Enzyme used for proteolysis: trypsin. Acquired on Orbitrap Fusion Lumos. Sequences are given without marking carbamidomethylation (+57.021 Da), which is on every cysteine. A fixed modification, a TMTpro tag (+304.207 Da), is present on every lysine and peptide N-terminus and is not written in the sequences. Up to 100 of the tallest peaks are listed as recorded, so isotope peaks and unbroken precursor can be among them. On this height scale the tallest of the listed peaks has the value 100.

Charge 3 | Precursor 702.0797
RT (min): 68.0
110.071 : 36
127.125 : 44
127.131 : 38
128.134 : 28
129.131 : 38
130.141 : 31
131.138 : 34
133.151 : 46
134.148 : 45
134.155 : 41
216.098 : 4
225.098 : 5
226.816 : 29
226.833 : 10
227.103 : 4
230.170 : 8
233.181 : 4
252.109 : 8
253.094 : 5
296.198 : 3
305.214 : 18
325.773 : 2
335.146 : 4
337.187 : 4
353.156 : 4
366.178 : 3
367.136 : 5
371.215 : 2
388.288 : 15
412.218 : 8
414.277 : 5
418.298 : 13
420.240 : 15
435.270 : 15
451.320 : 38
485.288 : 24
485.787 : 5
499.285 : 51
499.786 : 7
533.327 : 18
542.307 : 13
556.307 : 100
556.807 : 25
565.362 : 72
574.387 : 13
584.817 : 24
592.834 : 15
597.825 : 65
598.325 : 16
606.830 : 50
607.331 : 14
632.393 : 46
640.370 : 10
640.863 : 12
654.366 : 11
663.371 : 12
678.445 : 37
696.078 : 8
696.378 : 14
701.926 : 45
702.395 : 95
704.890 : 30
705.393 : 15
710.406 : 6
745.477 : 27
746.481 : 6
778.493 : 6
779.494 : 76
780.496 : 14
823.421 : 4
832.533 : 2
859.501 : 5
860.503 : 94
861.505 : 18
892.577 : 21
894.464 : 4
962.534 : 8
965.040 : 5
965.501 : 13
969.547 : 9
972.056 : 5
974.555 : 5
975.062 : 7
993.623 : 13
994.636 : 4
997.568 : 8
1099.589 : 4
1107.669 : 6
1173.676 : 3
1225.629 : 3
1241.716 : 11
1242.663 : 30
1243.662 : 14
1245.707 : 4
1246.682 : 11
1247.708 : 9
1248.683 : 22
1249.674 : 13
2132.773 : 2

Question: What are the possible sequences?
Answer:
- DLVIDHNTITINK | near certain, 99%

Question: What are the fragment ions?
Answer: immonium H (110.071), reporter ion (127.125), reporter ion (127.131), reporter ion (128.134), reporter ion (129.131), reporter ion (130.141), reporter ion (131.138), reporter ion (133.151), reporter ion (134.148), reporter ion (134.155), internal NT (216.098), internal DH-CO (225.098), internal HN (252.109), internal DH (253.094), tag ion (305.214), internal HNT-H2O (335.146), internal HNT (353.156), internal IDH (366.178), internal DHN (367.136), b1 (420.240), y1 (451.320), b6^2 (499.285), b6^2 isotope (499.786), b2 (533.327), b7^2 (556.307), b7^2 isotope (556.807), y2 (565.362), b8-H2O^2 (597.825), b8-H2O^2 isotope (598.325), b8^2 (606.830), b8^2 isotope (607.331), b3 (632.393), b9-H2O^2 (654.366), b9^2 (663.371), y3 (678.445), precursor-H2O^3 (696.078), b10-H2O^2 (704.890), b10-H2O^2 isotope (705.393), b4 (745.477), b4 isotope (746.481), y4 (779.494), y4 isotope (780.496), b5 (860.503), b5 isotope (861.505), y5 (892.577), y6 (993.623), b6 (997.568), y7 (1107.669)

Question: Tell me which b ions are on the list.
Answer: b1, b2, b3, b4, b5, b6, b7, b8 and b9.

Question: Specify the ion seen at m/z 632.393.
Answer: Peak m/z 632.393 -> b3: the first 3 residues (DLV), charge 1+.

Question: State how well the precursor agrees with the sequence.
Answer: The theoretical value, m/z 702.0801, yields a relative error of -0.6 ppm.